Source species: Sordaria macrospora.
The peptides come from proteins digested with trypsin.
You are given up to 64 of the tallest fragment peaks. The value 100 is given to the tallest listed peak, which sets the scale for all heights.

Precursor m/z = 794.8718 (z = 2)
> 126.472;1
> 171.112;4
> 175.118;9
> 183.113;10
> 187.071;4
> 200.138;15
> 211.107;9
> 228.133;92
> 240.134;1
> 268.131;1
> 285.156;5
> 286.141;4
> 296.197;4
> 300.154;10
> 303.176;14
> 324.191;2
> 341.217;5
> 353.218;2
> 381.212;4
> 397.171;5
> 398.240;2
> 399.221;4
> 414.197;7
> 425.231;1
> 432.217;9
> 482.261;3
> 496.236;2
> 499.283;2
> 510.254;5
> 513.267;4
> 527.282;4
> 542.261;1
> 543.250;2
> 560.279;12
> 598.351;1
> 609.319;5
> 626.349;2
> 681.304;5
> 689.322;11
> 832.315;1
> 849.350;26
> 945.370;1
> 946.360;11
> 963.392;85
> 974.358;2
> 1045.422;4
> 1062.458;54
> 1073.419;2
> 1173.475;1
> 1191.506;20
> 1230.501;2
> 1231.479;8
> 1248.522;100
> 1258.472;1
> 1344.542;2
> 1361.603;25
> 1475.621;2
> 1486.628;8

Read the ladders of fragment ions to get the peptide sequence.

The precursor sits at m/z 794.8718 with charge 2+, so the neutral mass is 1587.729 Da.

y ladder as read from the C-terminus, with water plus a proton (19.018) as the base:
y1 175.118: +156.100 = R
y2 303.176: +128.058 = Q
y3 432.217: +129.041 = E
y4 560.279: +128.062 = Q
y5 689.322: +129.043 = E
y6 849.350: +160.028 = C(+57.02)
y7 963.392: +114.042 = N
y8 1062.458: +99.066 = V
y9 1191.506: +129.048 = E
y10 1248.522: +57.016 = G
y11 1361.603: +113.081 = L/I
Step from the last y ion to MH+: 227.13 = a gap (could be A + R, or L/I + N, or Q + V, in either order)

b ladder from the N-terminus, baseline proton = 1.007:
b2 228.133: +227.126 = a gap (could be A + R, or L/I + N, or Q + V, in either order)
b3 341.217: +113.084 = L/I
b4 398.240: +57.023 = G
b5 527.282: +129.042 = E
b6 626.349: +99.067 = V

Result: [gap 227.126]LGEVNC[Carbamidomethyl]EQEQR, incomplete where a mass is shown. L stands for leucine or isoleucine, which have the same mass.

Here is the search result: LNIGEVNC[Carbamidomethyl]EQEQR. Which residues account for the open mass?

227.126 = LN (calculated 227.127)
The peptide's calculated mass is 1587.731 Da.

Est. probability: 0.99
Ion assignments: [(171.11, "int. IG"), (175.12, "y1+"), (187.07, "int. GE"), (200.14, "a2+"), (211.11, "b2-NH3+"), (228.13, "b2+"), (285.16, "int. NIG"), (286.14, "int. GEV"), (300.15, "int. IGE"), (303.18, "y2+"), (324.19, "b3-NH3+"), (341.22, "b3+"), (381.21, "b4-NH3+"), (398.24, "b4+"), (399.22, "int. IGEV"), (414.20, "int. NIGE"), (432.22, "y3+"), (499.28, "a5+"), (510.25, "b5-NH3+"), (527.28, "b5+"), (542.26, "y4-H2O+"), (543.25, "y4-NH3+"), (560.28, "y4+"), (598.35, "a6+"), (609.32, "b6-NH3+"), (626.35, "b6+"), (681.30, "y11++"), (689.32, "y5+"), (832.32, "y6-NH3+"), (849.35, "y6+"), (945.37, "y7-H2O+"), (946.36, "y7-NH3+"), (963.39, "y7+"), (1045.42, "y8-NH3+"), (1062.46, "y8+"), (1191.51, "y9+"), (1230.50, "y10-H2O+"), (1248.52, "y10+"), (1361.60, "y11+")]